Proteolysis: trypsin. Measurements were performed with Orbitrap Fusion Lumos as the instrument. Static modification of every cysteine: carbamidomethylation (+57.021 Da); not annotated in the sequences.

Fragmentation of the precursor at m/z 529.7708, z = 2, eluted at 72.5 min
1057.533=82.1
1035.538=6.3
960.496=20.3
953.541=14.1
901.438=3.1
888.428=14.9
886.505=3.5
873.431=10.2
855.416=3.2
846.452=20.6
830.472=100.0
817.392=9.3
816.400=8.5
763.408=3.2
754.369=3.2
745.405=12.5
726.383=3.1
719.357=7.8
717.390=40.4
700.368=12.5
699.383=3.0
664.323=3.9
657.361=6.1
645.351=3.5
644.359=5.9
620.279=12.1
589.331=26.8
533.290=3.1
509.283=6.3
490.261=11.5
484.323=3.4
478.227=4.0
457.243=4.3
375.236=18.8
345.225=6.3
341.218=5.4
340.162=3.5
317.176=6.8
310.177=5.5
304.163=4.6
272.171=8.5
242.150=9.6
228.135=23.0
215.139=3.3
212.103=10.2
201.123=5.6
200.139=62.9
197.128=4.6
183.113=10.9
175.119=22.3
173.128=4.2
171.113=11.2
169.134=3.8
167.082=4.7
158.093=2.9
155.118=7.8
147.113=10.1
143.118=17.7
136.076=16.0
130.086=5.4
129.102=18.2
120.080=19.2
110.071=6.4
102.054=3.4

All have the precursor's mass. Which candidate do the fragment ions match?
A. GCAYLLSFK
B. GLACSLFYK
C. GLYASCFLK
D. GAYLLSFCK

B (GLACSLFYK). Count the b and y ions that match: 1 for A, 8 for B, 3 for C and 1 for D.

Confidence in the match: 0.99
Peaks accounted for: 147.113 [y_1]; 310.177 [y_2]; 457.243 [y_3]; 657.361 [y_5]; 817.392 [y_6]; 888.428 [y_7]; 171.113 [b_2]; 242.150 [b_3]; 129.102 [y_1-H2O]; 130.086 [y_1-NH3]; 143.118 [a_2]; 120.080 [imm F]; 136.076 [imm Y]
Looks chimeric with: NILQVDLSR/2 at m/z 529.30, with 175.119 [y_1]; 228.135 [b_2]; 341.218 [b_3]; 375.236 [y_3]; 490.261 [y_4]; 589.331 [y_5]; 717.390 [y_6]; 830.472 [y_7]